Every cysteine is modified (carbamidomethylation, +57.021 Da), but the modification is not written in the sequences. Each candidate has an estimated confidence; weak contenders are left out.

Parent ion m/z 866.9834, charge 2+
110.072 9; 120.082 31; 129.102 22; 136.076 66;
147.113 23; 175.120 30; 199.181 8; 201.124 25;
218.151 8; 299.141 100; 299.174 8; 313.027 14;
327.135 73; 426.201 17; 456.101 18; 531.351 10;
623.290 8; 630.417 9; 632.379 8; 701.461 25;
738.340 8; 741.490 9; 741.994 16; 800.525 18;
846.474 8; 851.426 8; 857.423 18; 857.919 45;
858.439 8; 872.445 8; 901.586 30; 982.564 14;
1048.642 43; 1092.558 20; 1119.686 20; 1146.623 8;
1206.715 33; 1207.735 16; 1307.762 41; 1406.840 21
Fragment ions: {"immonium F": 120.082, "y1-H2O": 129.102, "immonium Y": 136.076, "y1": 147.113, "y2-NH3": 201.124, "y2": 218.151, "a2": 299.141, "b2": 327.135, "b3": 426.201, "y5": 531.351, "y6": 630.417, "y7": 701.461, "y8": 800.525, "y9": 901.586, "y10": 1048.642, "y11": 1119.686, "y12": 1206.715, "y13": 1307.762, "y14": 1406.840}
Peptide matches:
#1 YYVTSAFTVAVSIIAK | 0.99
Modified residues: none | Error: +4.3 ppm | Bonds covered: 12 of 15 | Protein: Antizyme inhibitor 2 (AZIN2, Q96A70) | Position in protein: 279-294 | Taxon: Homo sapiens | Order not shown by the fragments: S12-I14

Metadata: The sample was prepared from Homo sapiens. Proteolysis was carried out with trypsin. Fragment ions were generated by HCD.